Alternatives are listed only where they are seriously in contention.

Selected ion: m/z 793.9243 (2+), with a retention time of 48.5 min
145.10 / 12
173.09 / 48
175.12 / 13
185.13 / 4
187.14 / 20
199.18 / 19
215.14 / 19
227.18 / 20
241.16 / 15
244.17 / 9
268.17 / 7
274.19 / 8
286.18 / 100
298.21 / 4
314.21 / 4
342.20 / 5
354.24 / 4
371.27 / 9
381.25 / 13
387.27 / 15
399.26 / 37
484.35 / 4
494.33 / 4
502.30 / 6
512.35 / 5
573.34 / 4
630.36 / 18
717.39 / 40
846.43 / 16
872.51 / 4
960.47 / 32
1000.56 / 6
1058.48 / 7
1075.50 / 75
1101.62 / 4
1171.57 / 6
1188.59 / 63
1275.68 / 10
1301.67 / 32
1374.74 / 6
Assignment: TAILLDNESGADIVR 99%
PTMs: none; Molecular formula: C67H115N19O25; Theoretical neutral mass: 1585.8312 Da; Matched intensity: 86%; From protein: Cytochrome b-c1 complex subunit 2, mitochondrial (PSYICH_LOCUS1411, A0A9P0G6Y1); Species: Psylliodes chrysocephalus; Order not fixed by the main ion series: T1-A2
Peak identities:
mz,ion
145.10,a2
173.09,b2
175.12,y1
185.13,internal AI
199.18,internal IL-CO
227.18,internal IL
268.17,b3-H2O
274.19,y2
286.18,b3
298.21,internal AIL
342.20,internal LLD
371.27,a4
381.25,b4-H2O
387.27,y3
399.26,b4
484.35,a5
494.33,b5-H2O
502.30,y4
512.35,b5
573.34,y5
630.36,y6
717.39,y7
846.43,y8
960.47,y9
1058.48,y10-NH3
1075.50,y10
1171.57,y11-NH3
1188.59,y11
1301.67,y12

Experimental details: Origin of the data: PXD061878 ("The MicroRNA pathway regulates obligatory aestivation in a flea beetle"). Biological source: Psylliodes chrysocephalus. Recorded for this sample: material: whole body, adult females (pool of 4). enzyme=trypsin. Instrument used: Q Exactive. Fragmentation used: HCD.